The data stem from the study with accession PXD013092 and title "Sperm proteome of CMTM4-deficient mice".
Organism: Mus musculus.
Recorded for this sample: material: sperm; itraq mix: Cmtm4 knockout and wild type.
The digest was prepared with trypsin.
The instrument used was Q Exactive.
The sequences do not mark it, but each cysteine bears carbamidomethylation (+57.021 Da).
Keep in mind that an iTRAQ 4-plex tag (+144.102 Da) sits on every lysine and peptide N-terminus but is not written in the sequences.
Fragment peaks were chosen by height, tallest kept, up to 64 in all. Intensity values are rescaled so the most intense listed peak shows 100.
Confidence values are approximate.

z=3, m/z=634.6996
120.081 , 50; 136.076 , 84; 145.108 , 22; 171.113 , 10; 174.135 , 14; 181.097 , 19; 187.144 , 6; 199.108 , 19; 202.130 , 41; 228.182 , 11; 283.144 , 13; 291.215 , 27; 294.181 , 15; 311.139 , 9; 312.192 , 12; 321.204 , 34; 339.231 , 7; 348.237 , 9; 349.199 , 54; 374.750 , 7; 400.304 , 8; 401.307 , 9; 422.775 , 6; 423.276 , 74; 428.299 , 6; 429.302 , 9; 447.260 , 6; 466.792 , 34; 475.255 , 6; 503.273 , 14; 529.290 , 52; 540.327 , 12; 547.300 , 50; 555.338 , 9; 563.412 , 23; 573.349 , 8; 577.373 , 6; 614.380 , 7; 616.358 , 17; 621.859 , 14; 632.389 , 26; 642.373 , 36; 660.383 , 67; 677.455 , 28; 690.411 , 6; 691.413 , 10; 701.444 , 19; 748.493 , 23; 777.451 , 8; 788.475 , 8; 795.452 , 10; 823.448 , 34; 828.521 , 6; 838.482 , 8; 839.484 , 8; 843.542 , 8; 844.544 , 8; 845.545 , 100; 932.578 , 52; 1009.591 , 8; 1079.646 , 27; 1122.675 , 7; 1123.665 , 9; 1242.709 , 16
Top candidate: GFPTIYFSPANKK
Posterior probability: 99%
Also possible: -
Mods: only the fixed ones
Calculated mass: 1901.0776 Da
Mass error: -0.4 ppm
Explained intensity: 84%
Protein match: Protein disulfide-isomerase A3 (Pdia3, P27773)
Residues: 449-461
Peak assignments: y1 291.22, y2 563.41, y3 677.46, y3(2+) 339.23, y4 748.49, y4(2+) 374.75, y5 845.55, y5(2+) 423.28, y6 932.58, y6(2+) 466.79, y7 1079.65, y7(2+) 540.33, y8 1242.71, y8(2+) 621.86, y11(2+) 777.45, b1 202.13, b2 349.20, b4 547.30, b5 660.38, b6 823.45, y5-NH3 828.52, b4-H2O 529.29, b5-H2O 642.37, a1 174.14, a2 321.20, a5 632.39, a6 795.45, PT-CO internal 171.11, PT-H2O internal 181.10, PT internal 199.11, YF-CO internal 283.14, PTI-H2O internal 294.18, YF internal 311.14, PTI internal 312.19, PTIY internal 475.26, PANK internal 555.34, F immonium 120.08, Y immonium 136.08, intact tag 145.11